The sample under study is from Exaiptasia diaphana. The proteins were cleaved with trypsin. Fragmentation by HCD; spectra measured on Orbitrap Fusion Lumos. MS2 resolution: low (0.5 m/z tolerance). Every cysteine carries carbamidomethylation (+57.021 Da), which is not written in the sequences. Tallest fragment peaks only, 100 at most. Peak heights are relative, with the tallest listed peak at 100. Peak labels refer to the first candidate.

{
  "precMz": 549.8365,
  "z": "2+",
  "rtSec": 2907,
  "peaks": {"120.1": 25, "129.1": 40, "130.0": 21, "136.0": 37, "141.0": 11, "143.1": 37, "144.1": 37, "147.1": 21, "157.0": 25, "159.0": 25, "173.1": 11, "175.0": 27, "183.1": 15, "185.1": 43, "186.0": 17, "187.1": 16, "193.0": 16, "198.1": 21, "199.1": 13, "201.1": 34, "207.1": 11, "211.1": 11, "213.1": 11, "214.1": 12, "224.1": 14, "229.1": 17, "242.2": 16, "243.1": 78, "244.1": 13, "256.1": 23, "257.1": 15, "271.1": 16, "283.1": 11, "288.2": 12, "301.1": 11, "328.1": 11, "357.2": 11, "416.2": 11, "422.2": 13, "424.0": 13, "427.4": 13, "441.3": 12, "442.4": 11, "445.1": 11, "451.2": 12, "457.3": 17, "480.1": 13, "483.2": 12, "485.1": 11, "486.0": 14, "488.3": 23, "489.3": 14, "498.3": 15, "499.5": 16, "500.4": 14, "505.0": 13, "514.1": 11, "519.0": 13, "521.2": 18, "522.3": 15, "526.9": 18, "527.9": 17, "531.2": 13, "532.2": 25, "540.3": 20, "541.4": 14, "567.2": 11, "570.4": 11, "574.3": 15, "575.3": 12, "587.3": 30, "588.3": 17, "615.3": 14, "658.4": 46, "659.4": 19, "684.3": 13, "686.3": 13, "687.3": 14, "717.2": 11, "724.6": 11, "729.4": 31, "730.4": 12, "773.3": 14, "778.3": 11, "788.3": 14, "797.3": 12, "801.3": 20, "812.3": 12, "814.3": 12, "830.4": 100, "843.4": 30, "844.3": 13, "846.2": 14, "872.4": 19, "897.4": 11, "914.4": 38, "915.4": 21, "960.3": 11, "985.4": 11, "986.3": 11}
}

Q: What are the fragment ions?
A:
157.0  a2 or y1-H2O
175.0  y1
185.1  b2
256.1  b3
271.1  y2-NH3
288.2  y2
488.3  y4
587.3  y5
658.4  y6
659.4  y6 isotope
729.4  y7
730.4  y7 isotope
843.4  y8
844.3  y8 isotope
897.4  y9-NH3
914.4  y9
915.4  y9 isotope

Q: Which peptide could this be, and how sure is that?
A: LAANAAVTVLR
Probability correct: 99%